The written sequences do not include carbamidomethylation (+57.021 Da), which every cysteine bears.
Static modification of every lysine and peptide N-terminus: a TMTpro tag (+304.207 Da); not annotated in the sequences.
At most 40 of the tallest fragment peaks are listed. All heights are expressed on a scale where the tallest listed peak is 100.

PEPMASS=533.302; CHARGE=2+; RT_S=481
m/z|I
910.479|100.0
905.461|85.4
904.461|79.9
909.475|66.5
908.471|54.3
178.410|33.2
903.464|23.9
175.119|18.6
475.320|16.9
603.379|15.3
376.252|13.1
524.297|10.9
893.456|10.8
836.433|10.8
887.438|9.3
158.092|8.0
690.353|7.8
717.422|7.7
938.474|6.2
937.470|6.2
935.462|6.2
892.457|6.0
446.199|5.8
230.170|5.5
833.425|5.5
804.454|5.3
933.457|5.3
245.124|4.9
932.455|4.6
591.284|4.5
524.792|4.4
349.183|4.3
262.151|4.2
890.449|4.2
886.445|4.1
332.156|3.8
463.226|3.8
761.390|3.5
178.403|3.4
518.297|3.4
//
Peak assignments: {"y1-NH3": 158.092, "y1": 175.119, "y2-NH3": 245.124, "y2": 262.151, "y3-NH3": 332.156, "y3": 349.183, "b1": 376.252, "y4-NH3": 446.199, "y4": 463.226, "b2": 475.320, "precursor-H2O^2": 524.297, "precursor-NH3^2": 524.792, "y5": 591.284, "b3": 603.379, "y6": 690.353, "b4": 717.422, "b5": 804.454}
Leading candidate: AVQNSSR
Estimated probability: 99%
Backbone bonds with an ion: 6 of 6; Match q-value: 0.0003; Protein: Protein LYRIC (MTDH, Q86UE4); Taxon: Homo sapiens; Precursor neutral mass: 1064.589 Da; Order not fixed by the main ion series: none

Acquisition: The origin of the sample is Homo sapiens. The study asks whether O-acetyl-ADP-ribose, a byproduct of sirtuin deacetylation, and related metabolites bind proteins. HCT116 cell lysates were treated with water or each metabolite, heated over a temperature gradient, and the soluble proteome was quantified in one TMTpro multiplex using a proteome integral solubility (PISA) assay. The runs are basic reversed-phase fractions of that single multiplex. Conditions of this sample: strain: HCT116; material: cell lysate; extract: soluble fraction after 48-58 °C heat gradient; multiplexed treatments: water control, O-acetyl-ADP-ribose, ADP-ribose, nicotinamide, NAD, AMP (1 mM each). Protease: trypsin. How were the spectra acquired? On Orbitrap Fusion Lumos, using HCD.